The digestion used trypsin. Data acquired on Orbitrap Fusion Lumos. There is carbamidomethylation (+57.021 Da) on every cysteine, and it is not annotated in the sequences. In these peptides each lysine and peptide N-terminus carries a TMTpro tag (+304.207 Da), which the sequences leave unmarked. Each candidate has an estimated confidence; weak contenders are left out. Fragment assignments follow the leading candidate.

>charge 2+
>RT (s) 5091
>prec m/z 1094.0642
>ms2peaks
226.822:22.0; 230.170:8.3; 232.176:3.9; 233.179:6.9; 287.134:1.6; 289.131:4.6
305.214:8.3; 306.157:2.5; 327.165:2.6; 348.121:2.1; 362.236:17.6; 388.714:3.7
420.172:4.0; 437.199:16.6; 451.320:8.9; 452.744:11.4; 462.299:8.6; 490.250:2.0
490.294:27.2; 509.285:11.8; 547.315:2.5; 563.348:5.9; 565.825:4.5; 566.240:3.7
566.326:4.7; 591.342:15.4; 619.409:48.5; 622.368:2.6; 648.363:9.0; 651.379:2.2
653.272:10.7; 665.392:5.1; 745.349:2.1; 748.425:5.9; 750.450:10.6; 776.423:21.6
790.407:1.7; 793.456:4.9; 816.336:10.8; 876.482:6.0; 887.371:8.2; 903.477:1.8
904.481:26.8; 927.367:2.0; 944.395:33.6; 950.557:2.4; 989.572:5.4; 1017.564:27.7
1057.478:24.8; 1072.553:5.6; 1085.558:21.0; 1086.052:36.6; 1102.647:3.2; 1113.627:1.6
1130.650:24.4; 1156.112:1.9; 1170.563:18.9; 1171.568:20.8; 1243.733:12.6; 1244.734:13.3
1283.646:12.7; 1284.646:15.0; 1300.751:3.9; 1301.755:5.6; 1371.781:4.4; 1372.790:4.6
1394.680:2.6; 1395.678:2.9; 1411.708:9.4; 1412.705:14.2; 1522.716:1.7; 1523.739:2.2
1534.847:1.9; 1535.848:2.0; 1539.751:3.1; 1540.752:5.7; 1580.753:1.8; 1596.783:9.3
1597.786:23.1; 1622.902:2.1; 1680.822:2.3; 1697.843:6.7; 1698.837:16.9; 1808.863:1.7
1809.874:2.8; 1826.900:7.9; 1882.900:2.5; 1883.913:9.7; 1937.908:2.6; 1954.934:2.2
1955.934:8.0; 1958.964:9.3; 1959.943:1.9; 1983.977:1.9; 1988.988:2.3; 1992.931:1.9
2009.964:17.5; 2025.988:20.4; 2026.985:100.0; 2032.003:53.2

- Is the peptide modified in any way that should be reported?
  No modifications to list.

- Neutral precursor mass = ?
  Neutral mass: 2186.114 Da; formula: (m/z − 1.00728) × 2.

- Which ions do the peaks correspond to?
  287.134: QTG internal, 289.131: y2-NH3, 305.214: whole tag, 306.157: y2, 348.121: SEM internal, 362.236: b1, 420.172: y3-NH3, 437.199: y3, 462.299: a2, 490.294: b2, 563.348: a3, 566.240: y4, 591.342: b3, 648.363: b4, 653.272: y5, 748.425: a5, 776.423: b5, 816.336: y6, 876.482: a6, 887.371: y7, 904.481: b6, 927.367: y8-NH3, 944.395: y8, 989.572: a7, 1017.564: b7, 1057.478: y9, 1085.558: precursor-NH3^2+, 1086.052: precursor-NH3^2+ isotope, 1102.647: a8, 1113.627: b8-NH3, 1130.650: b8, 1170.563: y10, 1171.568: y10 isotope, 1243.733: b9, 1244.734: b9 isotope, 1283.646: y11, 1284.646: y11 isotope, 1300.751: b10, 1301.755: b10 isotope, 1371.781: b11, 1372.790: b11 isotope, 1394.680: y12-NH3, 1395.678: y12-NH3 isotope, 1411.708: y12, 1412.705: y12 isotope, 1534.847: b12, 1535.848: b12 isotope, 1539.751: y13, 1540.752: y13 isotope, 1596.783: y14, 1697.843: y15, 1808.863: y16-NH3, 1809.874: y16-NH3 isotope

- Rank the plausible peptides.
  GQTGQQLLLGAYSEMMR - high, 99%

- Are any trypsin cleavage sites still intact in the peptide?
  Count: 0.

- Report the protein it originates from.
  succinate dehydrogenase (sdhA, Q6MRQ0), residues 162 to 178.